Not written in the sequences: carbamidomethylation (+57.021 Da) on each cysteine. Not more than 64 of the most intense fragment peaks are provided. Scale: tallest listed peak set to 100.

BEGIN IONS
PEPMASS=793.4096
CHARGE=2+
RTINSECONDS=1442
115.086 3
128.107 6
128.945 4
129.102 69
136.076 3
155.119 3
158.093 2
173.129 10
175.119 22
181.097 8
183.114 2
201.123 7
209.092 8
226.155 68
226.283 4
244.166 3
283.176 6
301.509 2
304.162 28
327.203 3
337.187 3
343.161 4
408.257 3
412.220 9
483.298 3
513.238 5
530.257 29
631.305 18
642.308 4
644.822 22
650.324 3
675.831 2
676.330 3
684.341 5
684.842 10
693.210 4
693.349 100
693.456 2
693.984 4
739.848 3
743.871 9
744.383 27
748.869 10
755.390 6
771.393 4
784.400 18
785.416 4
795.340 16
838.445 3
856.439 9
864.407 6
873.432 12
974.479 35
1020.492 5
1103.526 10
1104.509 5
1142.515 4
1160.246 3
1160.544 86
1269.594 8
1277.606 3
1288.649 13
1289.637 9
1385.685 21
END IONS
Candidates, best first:
1. VTPKGETELTPEER [secure]
PTMs: none
Chemical formula: C67H112N18O26
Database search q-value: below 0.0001
Protein: DNA-directed RNA polymerase subunit beta (rpoB, A0ABY6IC83)
Position in protein: 792-805
Order not fixed by the main ion series: P11-E12
Annotation: 158.093 = y1-NH3, 173.129 = a2, 175.119 = y1, 183.114 = b2-H2O, 201.123 = b2, 226.155 = internal PK, 283.176 = internal PKG, 304.162 = y2, 327.203 = internal TPK, 408.257 = b4-H2O, 412.220 = internal PKGE, 530.257 = y4, 631.305 = y5, 642.308 = internal PKGETE, 644.822 = y11²⁺, 684.341 = y12-H2O²⁺, 684.842 = y12-NH3²⁺, 693.349 = y12²⁺, 743.871 = y13²⁺, 744.383 = y6, 784.400 = p-H2O²⁺, 873.432 = y7, 974.479 = y8, 1103.526 = y9, 1160.544 = y10, 1288.649 = y11, 1385.685 = y12

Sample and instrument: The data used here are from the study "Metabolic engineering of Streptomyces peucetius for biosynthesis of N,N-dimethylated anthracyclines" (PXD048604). Origin (species): Streptomyces peucetius subsp. caesius. Cleaved with trypsin. Instrument and fragmentation method: Q Exactive HF, HCD.